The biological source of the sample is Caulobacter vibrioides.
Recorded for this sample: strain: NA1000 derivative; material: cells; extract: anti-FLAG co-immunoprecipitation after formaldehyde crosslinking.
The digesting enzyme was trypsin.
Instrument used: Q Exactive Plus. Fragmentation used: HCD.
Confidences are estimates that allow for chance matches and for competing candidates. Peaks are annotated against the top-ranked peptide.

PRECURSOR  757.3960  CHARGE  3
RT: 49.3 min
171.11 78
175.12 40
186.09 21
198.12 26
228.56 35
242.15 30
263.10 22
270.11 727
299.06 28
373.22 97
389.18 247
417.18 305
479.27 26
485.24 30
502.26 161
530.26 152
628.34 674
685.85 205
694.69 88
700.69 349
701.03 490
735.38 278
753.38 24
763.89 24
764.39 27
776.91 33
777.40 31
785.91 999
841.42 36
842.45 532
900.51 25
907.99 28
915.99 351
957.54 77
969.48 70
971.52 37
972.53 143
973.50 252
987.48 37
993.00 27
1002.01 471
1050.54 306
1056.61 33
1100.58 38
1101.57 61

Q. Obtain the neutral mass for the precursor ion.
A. Neutral mass: 2269.166 Da; formula: (m/z − 1.00728) × 3.

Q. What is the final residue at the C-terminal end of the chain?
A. The residue is arginine (R).

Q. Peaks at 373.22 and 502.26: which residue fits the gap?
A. The gap amounts to 129.04; the matching residue is glutamate (E) at residue mass 129.04.

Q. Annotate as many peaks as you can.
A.
175.12 → y1
373.22 → y3
502.26 → y4
628.34 → y11²⁺
685.85 → y12²⁺
735.38 → y13²⁺
785.91 → y14²⁺
842.45 → y15²⁺
915.99 → y16²⁺
973.50 → y17²⁺
1002.01 → y18²⁺
1050.54 → y19²⁺
700.69 → y19³⁺
171.11 → b2
485.24 → y4-NH3
841.42 → y7-NH3
776.91 → y14-H2O²⁺
777.40 → y14-NH3²⁺
993.00 → y18-H2O²⁺
186.09 → internal GQ
242.15 → internal QL
263.10 → internal DF
270.11 → internal PGD
417.18 → internal PGDF
530.26 → internal PGDFL
701.03 → y19³⁺ isotope

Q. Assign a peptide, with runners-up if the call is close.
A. VAPGDFLTVDGQLVAEREPTR
Posterior probability: 99%